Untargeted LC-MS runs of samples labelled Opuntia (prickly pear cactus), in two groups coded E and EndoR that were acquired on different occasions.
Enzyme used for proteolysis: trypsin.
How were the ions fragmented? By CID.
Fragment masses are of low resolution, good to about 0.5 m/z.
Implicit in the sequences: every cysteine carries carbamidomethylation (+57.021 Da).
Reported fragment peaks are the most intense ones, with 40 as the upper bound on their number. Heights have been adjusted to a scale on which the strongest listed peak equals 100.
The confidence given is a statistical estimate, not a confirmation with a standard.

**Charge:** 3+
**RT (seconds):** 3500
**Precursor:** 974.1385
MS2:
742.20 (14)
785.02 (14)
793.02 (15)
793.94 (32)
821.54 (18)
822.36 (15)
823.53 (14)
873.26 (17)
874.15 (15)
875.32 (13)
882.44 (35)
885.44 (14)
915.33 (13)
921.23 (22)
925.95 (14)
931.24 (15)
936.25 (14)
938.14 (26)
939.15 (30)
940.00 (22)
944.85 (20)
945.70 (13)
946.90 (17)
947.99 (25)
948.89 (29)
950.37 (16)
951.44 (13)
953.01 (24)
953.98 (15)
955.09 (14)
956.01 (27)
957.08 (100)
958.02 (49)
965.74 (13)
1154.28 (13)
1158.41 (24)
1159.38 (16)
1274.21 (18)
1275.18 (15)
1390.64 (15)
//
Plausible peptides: {"KHTGPGILSMANAGPNTN[Deamidated]GSQFFICTAK": 0.30, "KHTGPGILSMAN[Deamidated]AGPNTNGSQFFICTAK": 0.10, "anything else": 0.60}
Positional isomers that this scan does not fully resolve.
Precursor neutral mass: 2919.394 Da
Assigned peaks (best match): 950.37 y18++ | 1158.41 y10+ | 1159.38 y10+ isotope